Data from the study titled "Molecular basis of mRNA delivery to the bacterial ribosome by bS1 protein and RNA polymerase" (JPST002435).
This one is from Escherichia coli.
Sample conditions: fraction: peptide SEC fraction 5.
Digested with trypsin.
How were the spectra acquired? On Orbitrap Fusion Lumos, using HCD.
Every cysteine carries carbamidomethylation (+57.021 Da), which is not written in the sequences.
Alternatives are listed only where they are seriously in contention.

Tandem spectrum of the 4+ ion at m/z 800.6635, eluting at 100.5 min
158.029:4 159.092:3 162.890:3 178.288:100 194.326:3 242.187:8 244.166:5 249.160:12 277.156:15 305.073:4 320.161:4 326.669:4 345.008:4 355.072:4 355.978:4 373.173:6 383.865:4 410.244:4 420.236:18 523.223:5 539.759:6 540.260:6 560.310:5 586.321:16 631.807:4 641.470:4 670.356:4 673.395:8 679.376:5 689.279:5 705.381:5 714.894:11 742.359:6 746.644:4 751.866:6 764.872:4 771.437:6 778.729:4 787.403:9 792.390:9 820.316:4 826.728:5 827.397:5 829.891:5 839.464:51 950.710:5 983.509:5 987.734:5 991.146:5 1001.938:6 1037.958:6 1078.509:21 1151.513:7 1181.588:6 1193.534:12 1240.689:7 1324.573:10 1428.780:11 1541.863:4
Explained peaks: 586.321 is y6, 839.464 is y9, 420.236 is y9(2+), 829.891 is y17(2+), 320.161 is b3, 1428.780 is b13, 1541.863 is b14
Suggested sequence: YGVPPELIIDFLALMGDSSDNIPGVPGVGEK
ID confidence: 0.60
Competing matches: none of these (prob. 0.40)